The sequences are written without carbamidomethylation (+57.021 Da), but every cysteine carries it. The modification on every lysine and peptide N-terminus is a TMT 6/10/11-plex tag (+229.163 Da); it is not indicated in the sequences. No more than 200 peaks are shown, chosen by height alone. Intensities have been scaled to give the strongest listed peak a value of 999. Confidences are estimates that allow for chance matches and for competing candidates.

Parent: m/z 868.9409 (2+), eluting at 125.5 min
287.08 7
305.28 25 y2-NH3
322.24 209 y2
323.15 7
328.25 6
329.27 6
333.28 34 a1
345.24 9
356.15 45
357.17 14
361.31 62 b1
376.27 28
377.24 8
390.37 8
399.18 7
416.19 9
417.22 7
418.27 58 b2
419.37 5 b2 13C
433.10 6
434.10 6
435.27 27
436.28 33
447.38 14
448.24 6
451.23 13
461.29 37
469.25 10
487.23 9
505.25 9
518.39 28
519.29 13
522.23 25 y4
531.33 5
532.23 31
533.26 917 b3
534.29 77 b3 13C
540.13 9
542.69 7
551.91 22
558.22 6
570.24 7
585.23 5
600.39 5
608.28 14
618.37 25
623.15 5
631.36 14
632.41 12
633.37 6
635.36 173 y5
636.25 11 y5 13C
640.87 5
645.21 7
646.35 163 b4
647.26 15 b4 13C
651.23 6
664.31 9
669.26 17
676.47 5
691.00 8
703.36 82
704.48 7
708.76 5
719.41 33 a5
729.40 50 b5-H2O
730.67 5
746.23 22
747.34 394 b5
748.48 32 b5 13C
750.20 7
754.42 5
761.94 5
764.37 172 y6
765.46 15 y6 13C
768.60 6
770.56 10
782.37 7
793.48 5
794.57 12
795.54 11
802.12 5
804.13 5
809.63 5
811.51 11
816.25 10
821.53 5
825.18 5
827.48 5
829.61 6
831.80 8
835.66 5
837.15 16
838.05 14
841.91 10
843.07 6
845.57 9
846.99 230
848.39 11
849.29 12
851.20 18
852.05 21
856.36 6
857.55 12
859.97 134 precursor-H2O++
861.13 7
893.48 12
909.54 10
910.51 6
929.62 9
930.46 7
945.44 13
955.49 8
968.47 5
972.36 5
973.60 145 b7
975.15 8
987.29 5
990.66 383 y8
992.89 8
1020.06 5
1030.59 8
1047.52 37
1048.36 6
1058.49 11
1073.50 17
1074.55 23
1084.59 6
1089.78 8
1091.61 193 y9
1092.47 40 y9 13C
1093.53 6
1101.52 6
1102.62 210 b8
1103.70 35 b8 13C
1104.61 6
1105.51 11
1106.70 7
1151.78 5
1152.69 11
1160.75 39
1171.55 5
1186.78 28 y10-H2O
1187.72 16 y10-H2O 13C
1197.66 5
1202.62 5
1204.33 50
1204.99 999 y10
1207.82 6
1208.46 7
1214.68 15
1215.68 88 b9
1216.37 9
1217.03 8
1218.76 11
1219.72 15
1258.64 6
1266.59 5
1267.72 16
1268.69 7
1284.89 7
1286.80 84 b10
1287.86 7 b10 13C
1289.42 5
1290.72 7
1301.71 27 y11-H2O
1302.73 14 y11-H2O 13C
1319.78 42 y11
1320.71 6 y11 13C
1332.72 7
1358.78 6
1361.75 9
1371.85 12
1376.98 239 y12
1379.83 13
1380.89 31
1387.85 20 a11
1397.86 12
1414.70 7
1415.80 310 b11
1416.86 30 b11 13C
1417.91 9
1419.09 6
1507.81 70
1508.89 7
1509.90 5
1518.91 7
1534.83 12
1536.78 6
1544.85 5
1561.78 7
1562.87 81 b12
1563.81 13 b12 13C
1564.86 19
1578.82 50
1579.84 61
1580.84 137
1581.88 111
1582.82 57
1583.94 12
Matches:
* MGDITPEELAEFR 99%
Modifications: only the fixed ones
Chemical formula: C73[13C]4H122N17[15N]O25S
Precursor error: +1.1 ppm
Intensity explained: 70%
Backbone bonds with an ion: 11 of 12
Source protein: Alpha-actinin A (PAPYR_10900, A0ABQ8U4V7)
Residues: 1416-1428
Observed mass: 1735.867 Da
Order taken from the database: P6-E7

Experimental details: The biological material was derived from Paratrimastix pyriformis. The sample: material: cells; tmt channels: differential centrifugation subcellular fractions (LOPIT). The peptides result from digestion with trypsin. The instrument was Orbitrap Fusion, and the fragmentation method was CID. Low-resolution MS/MS; allow 0.5 m/z on fragment masses.